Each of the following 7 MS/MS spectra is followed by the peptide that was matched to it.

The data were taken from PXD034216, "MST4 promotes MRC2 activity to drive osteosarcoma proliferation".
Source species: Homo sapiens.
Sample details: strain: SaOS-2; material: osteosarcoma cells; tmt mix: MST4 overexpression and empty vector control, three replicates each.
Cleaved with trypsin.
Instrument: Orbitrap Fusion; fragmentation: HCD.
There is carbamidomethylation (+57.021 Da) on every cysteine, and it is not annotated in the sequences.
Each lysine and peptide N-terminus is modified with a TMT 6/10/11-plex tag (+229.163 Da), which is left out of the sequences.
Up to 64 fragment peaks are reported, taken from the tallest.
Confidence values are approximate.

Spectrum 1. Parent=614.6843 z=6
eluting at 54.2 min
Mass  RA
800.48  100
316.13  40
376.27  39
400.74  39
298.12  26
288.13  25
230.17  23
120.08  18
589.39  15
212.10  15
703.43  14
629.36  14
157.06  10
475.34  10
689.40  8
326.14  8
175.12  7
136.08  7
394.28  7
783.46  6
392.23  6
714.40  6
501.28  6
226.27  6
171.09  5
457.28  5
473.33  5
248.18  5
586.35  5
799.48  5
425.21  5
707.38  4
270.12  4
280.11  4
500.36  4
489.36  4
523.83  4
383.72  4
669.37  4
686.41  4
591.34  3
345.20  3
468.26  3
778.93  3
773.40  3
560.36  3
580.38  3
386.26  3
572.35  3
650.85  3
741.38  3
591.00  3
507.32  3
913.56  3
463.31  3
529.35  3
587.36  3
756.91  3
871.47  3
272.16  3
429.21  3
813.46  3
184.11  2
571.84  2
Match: KSLPEEDVAEIQHAEEFLIKPESK
Estimated probability: 99%
Mods: only the fixed ones
From protein: H/ACA ribonucleoprotein complex subunit DKC1 (DKC1, O60832)
Matched peaks:
ion	m/z
immonium F	120.08
whole tag	230.17
y4++	345.20
y1	376.27
b3++	394.28
y2	463.31
b5++	507.32
y5++	523.83
b6++	571.84
b6++ 13C	572.35
y6++	580.38
b7++	629.36
b14+++	669.37
y4	689.40
b9++	714.40
b10++	778.93

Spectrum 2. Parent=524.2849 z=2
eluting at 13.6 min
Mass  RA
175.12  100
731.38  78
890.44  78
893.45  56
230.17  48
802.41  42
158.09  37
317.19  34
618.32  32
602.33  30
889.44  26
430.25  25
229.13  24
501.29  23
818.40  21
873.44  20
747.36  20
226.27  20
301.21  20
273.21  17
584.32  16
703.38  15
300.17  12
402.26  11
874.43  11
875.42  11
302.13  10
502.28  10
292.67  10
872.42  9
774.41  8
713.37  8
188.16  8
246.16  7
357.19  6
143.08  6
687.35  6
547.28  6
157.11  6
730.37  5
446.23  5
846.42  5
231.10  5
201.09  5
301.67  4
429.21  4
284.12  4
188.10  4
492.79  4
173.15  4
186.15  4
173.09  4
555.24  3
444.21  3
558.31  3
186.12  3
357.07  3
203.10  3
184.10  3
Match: AEATEAAR
Estimated probability: 99%
Mods: only the fixed ones
From protein: Plectin (PLEC, Q15149)
Matched peaks:
ion	m/z
int(AA)	143.08
y1-H2O	157.11
y1-NH3	158.09
int(AT)	173.09
y1	175.12
int(EA)	201.09
int(TE-CO)	203.10
y2-NH3	229.13
whole tag	230.17
int(TE)	231.10
y2	246.16
a1	273.21
int(EAT-H2O)	284.12
y3-NH3	300.17
b1	301.21
int(EAT)	302.13
y3	317.19
a2	402.26
y4-NH3	429.21
b2	430.25
y4	446.23
b3	501.29
y5	547.28
b4-H2O	584.32
b4	602.33
y6	618.32
a5	703.38
b5-H2O	713.37
b5	731.38
y7	747.36
a6	774.41
b6	802.41
b7	873.44

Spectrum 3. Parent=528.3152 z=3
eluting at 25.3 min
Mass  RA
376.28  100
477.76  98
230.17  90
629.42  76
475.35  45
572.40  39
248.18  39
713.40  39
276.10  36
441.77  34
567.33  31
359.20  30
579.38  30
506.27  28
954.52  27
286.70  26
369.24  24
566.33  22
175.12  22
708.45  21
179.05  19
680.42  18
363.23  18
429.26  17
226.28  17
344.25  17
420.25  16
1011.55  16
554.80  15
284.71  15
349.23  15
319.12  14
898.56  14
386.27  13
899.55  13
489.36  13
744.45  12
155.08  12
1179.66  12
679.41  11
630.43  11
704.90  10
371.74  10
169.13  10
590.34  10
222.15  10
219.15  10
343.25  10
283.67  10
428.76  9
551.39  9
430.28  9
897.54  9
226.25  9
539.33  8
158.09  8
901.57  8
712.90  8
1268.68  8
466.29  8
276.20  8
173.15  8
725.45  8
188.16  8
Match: RPLENDGPVK
Estimated probability: 99%
Mods: only the fixed ones
From protein: DNA mismatch repair protein Msh3 (MSH3, P20585)
Matched peaks:
ion	m/z
int(GP)	155.08
whole tag	230.17
y3++	286.70
b4++	363.23
y1	376.28
b1	386.27
b5++	420.25
b2-NH3	466.29
y2	475.35
b6++	477.76
b7++	506.27
b8++	554.80
y3	572.40
b3-NH3	579.38
y4	629.42
b4	725.45
y5	744.45
b6	954.52
b7	1011.55
y9-H2O	1179.66

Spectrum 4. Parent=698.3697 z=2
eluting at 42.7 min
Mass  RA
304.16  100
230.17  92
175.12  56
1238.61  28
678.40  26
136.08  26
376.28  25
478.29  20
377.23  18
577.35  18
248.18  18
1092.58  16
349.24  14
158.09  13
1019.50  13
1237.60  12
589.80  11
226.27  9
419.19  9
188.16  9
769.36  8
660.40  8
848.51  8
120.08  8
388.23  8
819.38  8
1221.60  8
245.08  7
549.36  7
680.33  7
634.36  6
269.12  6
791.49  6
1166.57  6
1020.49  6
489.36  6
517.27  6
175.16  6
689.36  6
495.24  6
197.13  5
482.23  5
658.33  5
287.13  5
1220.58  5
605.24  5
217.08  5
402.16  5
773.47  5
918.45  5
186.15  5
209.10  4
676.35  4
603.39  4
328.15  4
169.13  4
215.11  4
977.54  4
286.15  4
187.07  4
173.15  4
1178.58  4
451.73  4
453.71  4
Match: FTVTIGEDER
Estimated probability: 99%
Mods: only the fixed ones
From protein: Zinc finger CCCH domain-containing protein 18 (ZC3H18, Q86VM9)
Matched peaks:
ion	m/z
immonium F	120.08
y1-NH3	158.09
y1	175.12
int(GE)	187.07
int(ED-CO)	217.08
whole tag	230.17
int(ED)	245.08
y2-H2O	286.15
y2-NH3	287.13
y2	304.16
a1	349.24
b1	377.23
y3-NH3	402.16
y3	419.19
b2	478.29
a3	549.36
b3	577.35
b4-H2O	660.40
b4	678.40
p-H2O++	689.36
b5-H2O	773.47
b5	791.49
y7	819.38
b6	848.51
y8	918.45
b7	977.54
y9	1019.50
b8	1092.58
b9	1221.60

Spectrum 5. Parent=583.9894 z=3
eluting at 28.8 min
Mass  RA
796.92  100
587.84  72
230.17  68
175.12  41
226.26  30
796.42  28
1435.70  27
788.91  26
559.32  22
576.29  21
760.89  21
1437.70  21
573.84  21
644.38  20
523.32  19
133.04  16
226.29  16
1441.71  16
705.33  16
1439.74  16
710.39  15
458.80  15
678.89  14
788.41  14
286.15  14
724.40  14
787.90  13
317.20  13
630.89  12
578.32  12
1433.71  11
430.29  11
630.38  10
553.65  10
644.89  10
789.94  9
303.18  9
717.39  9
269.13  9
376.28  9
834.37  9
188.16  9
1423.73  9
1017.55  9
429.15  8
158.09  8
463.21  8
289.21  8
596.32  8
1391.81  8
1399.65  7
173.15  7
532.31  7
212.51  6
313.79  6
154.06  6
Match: SLEKEELCQR
Estimated probability: 99%
Mods: only the fixed ones
From protein: Intersectin-2 (ITSN2, Q9NZM3)
Matched peaks:
ion	m/z
immonium C(cam)	133.04
y1-NH3	158.09
y1	175.12
whole tag	230.17
y2-NH3	286.15
a1	289.21
y2	303.18
b1	317.20
b2	430.29
b4++	458.80
y3	463.21
b5++	523.32
b3	559.32
y4	576.29
b6++	587.84
y7++	596.32
b7++	644.38
y5	705.33
y9++	717.39
b8++	724.40
y6	834.37

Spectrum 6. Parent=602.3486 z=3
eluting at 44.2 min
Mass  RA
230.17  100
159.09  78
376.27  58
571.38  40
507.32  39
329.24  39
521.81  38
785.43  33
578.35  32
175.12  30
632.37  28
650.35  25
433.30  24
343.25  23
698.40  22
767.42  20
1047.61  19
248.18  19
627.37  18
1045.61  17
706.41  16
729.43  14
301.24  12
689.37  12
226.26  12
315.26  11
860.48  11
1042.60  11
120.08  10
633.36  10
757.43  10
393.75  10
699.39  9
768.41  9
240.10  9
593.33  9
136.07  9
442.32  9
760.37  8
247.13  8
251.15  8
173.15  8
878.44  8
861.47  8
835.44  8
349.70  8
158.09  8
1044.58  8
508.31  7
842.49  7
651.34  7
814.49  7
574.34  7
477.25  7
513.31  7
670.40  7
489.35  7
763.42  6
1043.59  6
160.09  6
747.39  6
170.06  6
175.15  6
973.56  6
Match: RDITVLDLGCGK
Estimated probability: 99%
Mods: only the fixed ones
From protein: mRNA cap guanine-N(7) methyltransferase (RNMT, O43148)
Matched peaks:
ion	m/z
whole tag	230.17
b2++	251.15
b4-NH3++	349.70
y1	376.27
y2	433.30
b7++	521.81
b8++	578.35
y3	593.33
y4	650.35
b4-NH3	698.40
y5	763.42
b5	814.49
b7	1042.60

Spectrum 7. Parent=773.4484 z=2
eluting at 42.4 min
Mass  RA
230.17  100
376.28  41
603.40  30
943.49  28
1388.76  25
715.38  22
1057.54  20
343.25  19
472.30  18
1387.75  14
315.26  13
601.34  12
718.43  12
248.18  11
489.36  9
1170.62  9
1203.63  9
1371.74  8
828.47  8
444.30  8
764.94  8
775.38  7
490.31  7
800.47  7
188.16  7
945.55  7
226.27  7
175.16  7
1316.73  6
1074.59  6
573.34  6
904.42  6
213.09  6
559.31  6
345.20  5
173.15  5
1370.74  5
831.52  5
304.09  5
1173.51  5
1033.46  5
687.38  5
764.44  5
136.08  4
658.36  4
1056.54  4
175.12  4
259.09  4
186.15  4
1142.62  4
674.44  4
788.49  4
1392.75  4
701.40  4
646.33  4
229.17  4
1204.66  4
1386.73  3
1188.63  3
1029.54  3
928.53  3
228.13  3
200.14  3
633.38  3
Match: LEENIDNIK
Estimated probability: 99%
Mods: only the fixed ones
From protein: DNA repair protein RAD50 (RAD50, Q92878)
Matched peaks:
ion	m/z
int(NI-CO)	200.14
int(NI)	228.13
whole tag	230.17
int(EE)	259.09
a1	315.26
b1	343.25
y1	376.28
a2	444.30
b2	472.30
y2	489.36
a3	573.34
b3	601.34
y3	603.40
a4	687.38
y4-NH3	701.40
b4	715.38
y4	718.43
p-H2O++	764.44
p-NH3++	764.94
a5	800.47
b5	828.47
y5	831.52
y6-NH3	928.53
b6	943.49
y6	945.55
a7	1029.54
b7	1057.54
y7	1074.59
a8	1142.62
b8	1170.62
y8	1203.63